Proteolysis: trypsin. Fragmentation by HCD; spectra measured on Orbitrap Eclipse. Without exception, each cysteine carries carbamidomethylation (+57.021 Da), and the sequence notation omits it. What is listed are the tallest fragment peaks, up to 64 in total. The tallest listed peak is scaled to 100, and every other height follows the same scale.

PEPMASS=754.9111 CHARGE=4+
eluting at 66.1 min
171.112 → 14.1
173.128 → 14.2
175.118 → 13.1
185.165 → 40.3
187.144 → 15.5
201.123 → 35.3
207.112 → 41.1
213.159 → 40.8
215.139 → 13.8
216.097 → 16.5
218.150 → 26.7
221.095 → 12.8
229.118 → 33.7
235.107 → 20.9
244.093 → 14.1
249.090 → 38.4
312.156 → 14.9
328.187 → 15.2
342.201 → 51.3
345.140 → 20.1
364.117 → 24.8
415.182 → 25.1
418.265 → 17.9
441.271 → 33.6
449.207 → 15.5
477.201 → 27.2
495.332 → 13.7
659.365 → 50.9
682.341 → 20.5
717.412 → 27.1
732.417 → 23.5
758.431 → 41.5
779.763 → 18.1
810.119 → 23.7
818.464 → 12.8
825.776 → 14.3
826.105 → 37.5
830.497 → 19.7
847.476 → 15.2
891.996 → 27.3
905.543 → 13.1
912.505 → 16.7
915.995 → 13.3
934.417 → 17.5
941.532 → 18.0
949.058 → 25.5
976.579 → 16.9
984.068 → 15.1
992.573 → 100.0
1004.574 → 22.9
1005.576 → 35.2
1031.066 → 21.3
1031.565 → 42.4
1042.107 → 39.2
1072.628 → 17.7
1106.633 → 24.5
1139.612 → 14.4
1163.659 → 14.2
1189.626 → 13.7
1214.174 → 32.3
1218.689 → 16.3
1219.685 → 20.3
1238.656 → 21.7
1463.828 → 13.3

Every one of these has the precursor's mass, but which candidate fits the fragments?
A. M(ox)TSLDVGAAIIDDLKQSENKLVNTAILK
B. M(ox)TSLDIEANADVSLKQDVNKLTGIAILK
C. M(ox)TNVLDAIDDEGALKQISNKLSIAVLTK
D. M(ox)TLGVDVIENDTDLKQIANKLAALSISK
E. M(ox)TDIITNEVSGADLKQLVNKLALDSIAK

Answer: E
Count the b and y ions that match: 4 for A, 4 for B, 1 for C, 1 for D and 16 for E.

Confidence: 99%
Assignments:
ion	m/z
y19^2	992.573
internal-DII	342.201
y20^2	1042.107
b2	249.090
y2-NH3	201.123
y23^2	1214.174
b4	477.201
y7	717.412
y2	218.150
y18^2	949.058
b3	364.117
y21^2	1106.633
internal-TNE	345.140
y8	830.497
y4	418.265
y10	1072.628
b8	934.417
internal-SGA	216.097
a4	449.207
y24^3	847.476
y19-NH3^2	984.068
y22^2	1163.659
internal-GAD	244.093
a2	221.095